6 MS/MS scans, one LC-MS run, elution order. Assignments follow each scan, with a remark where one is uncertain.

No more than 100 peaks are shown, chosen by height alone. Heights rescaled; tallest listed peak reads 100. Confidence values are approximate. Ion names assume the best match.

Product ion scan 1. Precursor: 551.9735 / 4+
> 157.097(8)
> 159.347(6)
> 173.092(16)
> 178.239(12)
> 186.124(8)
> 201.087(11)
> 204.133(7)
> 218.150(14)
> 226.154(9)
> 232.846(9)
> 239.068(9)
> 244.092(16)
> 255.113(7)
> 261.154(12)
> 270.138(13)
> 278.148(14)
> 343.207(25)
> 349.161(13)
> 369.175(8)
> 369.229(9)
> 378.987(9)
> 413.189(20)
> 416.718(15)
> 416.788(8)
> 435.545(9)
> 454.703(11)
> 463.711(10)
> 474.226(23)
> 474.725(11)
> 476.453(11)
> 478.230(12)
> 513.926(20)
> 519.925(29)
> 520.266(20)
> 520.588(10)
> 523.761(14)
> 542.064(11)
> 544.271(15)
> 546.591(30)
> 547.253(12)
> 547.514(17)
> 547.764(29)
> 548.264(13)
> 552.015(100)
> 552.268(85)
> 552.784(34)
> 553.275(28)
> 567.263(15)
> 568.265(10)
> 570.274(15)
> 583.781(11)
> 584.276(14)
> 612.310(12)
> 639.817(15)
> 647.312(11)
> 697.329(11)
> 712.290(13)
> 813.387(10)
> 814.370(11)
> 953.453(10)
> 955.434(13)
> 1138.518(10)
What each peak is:
| m/z | ion |
|---|---|
| 218.150 | y2 +AK |
| 647.312 | y7 |
| 416.718 | y9 2+ +GK |
| 278.148 | y9 3+ |
| 474.226 | y10 2+ +D |
| 523.761 | y11 2+ +V |
| 435.545 | y13 3+ +EE |
| 186.124 | b2 +KG |
| 474.725 | y10 2+ isotope |
Match: KGTGDC[Carbamidomethyl]S[Phospho]DEEVDGKADGADAK
Reliability: 0.55
Close rivals: KGT[Phospho]GDC[Carbamidomethyl]SDEEVDGKADGADAK, 0.35
These differ only in where the modification sits.

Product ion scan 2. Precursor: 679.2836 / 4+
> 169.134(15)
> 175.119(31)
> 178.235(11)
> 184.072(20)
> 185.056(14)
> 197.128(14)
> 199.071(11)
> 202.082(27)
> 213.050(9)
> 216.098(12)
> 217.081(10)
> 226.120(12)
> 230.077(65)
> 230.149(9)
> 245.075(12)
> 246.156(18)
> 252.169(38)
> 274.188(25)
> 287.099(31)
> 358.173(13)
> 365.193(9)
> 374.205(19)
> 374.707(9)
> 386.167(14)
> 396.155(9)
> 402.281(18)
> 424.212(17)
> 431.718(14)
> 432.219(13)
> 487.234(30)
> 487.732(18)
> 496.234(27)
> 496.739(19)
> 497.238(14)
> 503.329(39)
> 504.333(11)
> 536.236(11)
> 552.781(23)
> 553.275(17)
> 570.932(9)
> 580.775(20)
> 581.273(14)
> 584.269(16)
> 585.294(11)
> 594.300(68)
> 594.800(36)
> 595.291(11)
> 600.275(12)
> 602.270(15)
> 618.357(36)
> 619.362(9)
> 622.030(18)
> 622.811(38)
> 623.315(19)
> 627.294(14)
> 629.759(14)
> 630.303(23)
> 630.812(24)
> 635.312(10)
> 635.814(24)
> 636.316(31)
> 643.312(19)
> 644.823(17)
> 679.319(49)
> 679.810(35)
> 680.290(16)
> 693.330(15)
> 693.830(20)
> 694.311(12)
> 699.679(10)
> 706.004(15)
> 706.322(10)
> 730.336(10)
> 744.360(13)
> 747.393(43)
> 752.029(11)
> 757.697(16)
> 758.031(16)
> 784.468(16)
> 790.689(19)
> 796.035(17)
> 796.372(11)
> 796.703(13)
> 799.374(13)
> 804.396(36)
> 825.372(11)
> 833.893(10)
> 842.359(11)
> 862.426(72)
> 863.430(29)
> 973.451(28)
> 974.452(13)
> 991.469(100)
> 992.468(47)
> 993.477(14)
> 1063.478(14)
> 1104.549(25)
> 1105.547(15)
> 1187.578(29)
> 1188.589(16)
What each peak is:
| m/z | ion |
|---|---|
| 175.119 | y1 +R |
| 274.188 | y2 +V |
| 402.281 | y3 +K |
| 503.329 | y4 +T |
| 252.169 | y4 2+ |
| 618.357 | y5 +D |
| 747.393 | y6 +E |
| 374.205 | y6 2+ |
| 862.426 | y7 +D |
| 431.718 | y7 2+ |
| 991.469 | y8 +E |
| 496.234 | y8 2+ |
| 1104.549 | y9 +I |
| 552.781 | y9 2+ |
| 230.077 | b2 +ND |
| 287.099 | b3 +G |
| 386.167 | b4 +V |
| 643.312 | b6 +KE |
| 730.336 | b7 +S |
| 365.193 | y6-H2O 2+ |
| 973.451 | y8-H2O |
| 487.234 | y8-H2O 2+ |
| 1187.578 | y10-H3PO4 |
| 594.300 | y10-H3PO4 2+ |
| 644.823 | y11-H3PO4 2+ |
| 213.050 | b2-NH3 |
| 202.082 | a2 |
| 358.173 | a4 |
| 199.071 | internal ES-H2O |
| 216.098 | internal TN |
| 217.081 | internal ES |
| 230.149 | internal TK |
| 245.075 | internal ED |
| 396.155 | internal TT[Phospho]I |
| 374.707 | y6 2+ isotope |
| 432.219 | y7 2+ isotope |
| 487.732 | y8-H2O 2+ isotope |
| 496.739 | y8 2+ isotope |
| 497.238 | y8 2+ 2nd isotope |
| 504.333 | y4 isotope |
| 594.800 | y10-H3PO4 2+ isotope |
| 619.362 | y5 isotope |
| 863.430 | y7 isotope |
| 974.452 | y8-H2O isotope |
| 992.468 | y8 isotope |
| 993.477 | y8 2nd isotope |
| 1105.547 | y9 isotope |
| 1188.589 | y10-H3PO4 isotope |
Match: NDGVKESSES[Phospho]TNTT[Phospho]IEDEDTKVR
Reliability: 0.30
Close rivals: NDGVKESS[Phospho]ESTNTT[Phospho]IEDEDTKVR, 0.25; NDGVKESSEST[Phospho]NTT[Phospho]IEDEDTKVR, 0.15; NDGVKESSES[Phospho]TNT[Phospho]TIEDEDTKVR, 0.05
These differ only in where the modification sits.

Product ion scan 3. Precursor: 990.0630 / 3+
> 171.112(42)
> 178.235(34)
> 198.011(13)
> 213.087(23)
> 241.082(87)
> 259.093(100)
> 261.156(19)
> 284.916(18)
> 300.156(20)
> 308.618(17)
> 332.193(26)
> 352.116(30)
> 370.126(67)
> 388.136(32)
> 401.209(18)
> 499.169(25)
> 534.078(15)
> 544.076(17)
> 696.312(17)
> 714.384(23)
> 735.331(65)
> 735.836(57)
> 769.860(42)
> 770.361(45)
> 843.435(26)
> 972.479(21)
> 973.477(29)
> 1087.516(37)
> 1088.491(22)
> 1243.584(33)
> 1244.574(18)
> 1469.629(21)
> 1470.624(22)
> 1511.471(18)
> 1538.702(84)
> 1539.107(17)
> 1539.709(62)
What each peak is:
| m/z | ion |
|---|---|
| 261.156 | y3 +GGK |
| 332.193 | y4 +A |
| 714.384 | y7 +RPE |
| 843.435 | y8 +E |
| 972.479 | y9 +E |
| 1087.516 | y10 +D |
| 1243.584 | y12 +GV |
| 171.112 | b2 +GL |
| 300.156 | b3 +E |
| 1538.702 | y15-H3PO4 |
| 769.860 | y15-H3PO4 2+ |
| 370.126 | internal EEE-H2O |
| 388.136 | internal EEE |
| 770.361 | y15-H3PO4 2+ isotope |
| 1539.709 | y15-H3PO4 isotope |
Match: GLEEEEEEEEEPS[Phospho]EGVDEERPEAGGK
Reliability: 0.90
PTMs: phosphorylation on S13 | Formula: C116H179N30O59P | Calculated monoisotopic mass: 2967.1666 Da | Explained intensity: 46% | Cleavages seen: 9 of 25

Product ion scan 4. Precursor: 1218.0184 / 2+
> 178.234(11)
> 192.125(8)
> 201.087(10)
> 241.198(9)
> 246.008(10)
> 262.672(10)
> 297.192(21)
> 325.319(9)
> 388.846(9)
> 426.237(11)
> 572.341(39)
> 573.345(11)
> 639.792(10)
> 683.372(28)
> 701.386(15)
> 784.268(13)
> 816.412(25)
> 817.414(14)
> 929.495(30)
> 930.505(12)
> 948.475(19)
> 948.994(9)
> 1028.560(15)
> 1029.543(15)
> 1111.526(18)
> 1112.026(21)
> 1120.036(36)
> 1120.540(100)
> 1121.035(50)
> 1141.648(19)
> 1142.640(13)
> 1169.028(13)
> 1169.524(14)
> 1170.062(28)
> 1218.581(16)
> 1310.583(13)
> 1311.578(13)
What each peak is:
| m/z | ion |
|---|---|
| 572.341 | y5 |
| 701.386 | y6 +E |
| 816.412 | y7 +D |
| 929.495 | y8 +I |
| 1028.560 | y9 +V |
| 1141.648 | y10 +L |
| 683.372 | y6-H2O |
| 1169.028 | precursor-H3PO4 2+ |
| 297.192 | internal PAK |
| 426.237 | internal EPAK |
| 573.345 | y5 isotope |
| 817.414 | y7 isotope |
| 930.505 | y8 isotope |
| 1169.524 | precursor-H3PO4 2+ isotope |
Match: GS[Phospho]AEGSS[Phospho]DEEGKLVIDEPAKEK
Reliability: 0.35
Close rivals: GS[Phospho]AEGS[Phospho]SDEEGKLVIDEPAKEK, 0.30; GSAEGS[Phospho]S[Phospho]DEEGKLVIDEPAKEK, 0.25
These differ only in where the modification sits.

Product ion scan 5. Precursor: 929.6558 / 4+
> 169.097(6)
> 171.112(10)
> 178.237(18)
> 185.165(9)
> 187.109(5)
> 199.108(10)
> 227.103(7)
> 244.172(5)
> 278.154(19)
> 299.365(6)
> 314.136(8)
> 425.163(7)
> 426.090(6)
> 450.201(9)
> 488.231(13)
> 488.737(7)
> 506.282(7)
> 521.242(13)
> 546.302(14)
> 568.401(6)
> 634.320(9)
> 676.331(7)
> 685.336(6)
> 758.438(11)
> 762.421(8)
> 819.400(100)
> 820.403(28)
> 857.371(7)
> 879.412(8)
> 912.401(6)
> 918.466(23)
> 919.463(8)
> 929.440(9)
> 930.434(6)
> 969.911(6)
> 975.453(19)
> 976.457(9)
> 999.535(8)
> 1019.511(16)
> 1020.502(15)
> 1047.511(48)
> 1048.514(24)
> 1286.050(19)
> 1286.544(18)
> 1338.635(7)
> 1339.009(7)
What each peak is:
| m/z | ion |
|---|---|
| 278.154 | y2 +MK |
| 450.201 | y4 +GD |
| 521.242 | y5 +A |
| 634.320 | y6 +L |
| 762.421 | y7 +K |
| 546.302 | b4 |
| 819.400 | b7 +TGD |
| 918.466 | b8 +V |
| 1047.511 | b9 +E |
| 857.371 | y15-H3PO4 2+ |
| 1286.050 | y23-H3PO4 2+ |
| 1019.511 | a9 |
| 171.112 | internal PT-CO |
| 199.108 | internal PT |
| 227.103 | internal EP |
| 314.136 | internal PTD |
| 820.403 | b7 isotope |
| 919.463 | b8 isotope |
| 1048.514 | b9 isotope |
| 1286.544 | y23-H3PO4 2+ isotope |
Match: REFITGDVEPTDAESAWHS[Phospho]ENEEEDKLAGDMK
Reliability: 0.70
Close rivals: REFITGDVEPTDAES[Phospho]AWHSENEEEDKLAGDMK, 0.15; REFITGDVEPT[Phospho]DAESAWHSENEEEDKLAGDMK, 0.05
These differ only in where the modification sits.

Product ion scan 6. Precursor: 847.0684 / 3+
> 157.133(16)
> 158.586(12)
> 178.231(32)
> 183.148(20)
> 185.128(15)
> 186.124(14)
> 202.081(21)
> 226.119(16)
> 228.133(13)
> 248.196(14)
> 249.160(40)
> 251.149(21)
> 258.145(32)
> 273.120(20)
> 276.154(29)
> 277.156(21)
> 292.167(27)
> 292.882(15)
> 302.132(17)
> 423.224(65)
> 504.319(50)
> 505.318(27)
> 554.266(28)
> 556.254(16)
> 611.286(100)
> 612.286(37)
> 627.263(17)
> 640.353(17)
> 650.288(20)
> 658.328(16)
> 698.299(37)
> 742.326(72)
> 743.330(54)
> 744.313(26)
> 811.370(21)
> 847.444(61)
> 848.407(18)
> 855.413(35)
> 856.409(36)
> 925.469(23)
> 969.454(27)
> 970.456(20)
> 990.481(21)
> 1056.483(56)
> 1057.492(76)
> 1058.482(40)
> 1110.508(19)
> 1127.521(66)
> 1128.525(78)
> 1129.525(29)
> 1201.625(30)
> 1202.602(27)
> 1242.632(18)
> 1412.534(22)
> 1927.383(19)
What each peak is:
| m/z | ion |
|---|---|
| 276.154 | y2 +EK |
| 423.224 | y3 +F |
| 554.266 | y4 +M |
| 611.286 | y5 +G |
| 742.326 | y6 +M |
| 855.413 | y7 +L |
| 969.454 | y8 +N |
| 1056.483 | y9 +S |
| 1127.521 | y10 +A |
| 504.319 | b4 |
| 258.145 | y2-H2O |
| 249.160 | a2 |
| 157.133 | internal AL-CO |
| 185.128 | internal AL |
| 202.081 | internal SN |
| 228.133 | internal NL |
| 273.120 | internal ASN |
| 292.167 | internal YK |
| 302.132 | internal TEA |
| 505.318 | b4 isotope |
| 612.286 | y5 isotope |
| 743.330 | y6 isotope |
| 856.409 | y7 isotope |
| 970.456 | y8 isotope |
| 1128.525 | y10 isotope |
| 1129.525 | y10 2nd isotope |
Match: IYKVPS[Phospho]TETEALASNLMGMFEK
Reliability: 0.45
Close rivals: IYKVPSTET[Phospho]EALASNLMGMFEK, 0.30; IYKVPST[Phospho]ETEALASNLMGMFEK, 0.25
These differ only in where the modification sits.

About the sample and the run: The sample comes from Mus musculus. Conditions of this sample: strain: C57; material: sensorimotor cortex homogenate; treatment: alpha-synuclein preformed fibrils; time: 3 months post-injection; extract: phosphopeptide enrichment (PolyMAC). The proteins had been digested by trypsin. Acquired on Orbitrap Fusion Lumos with HCD.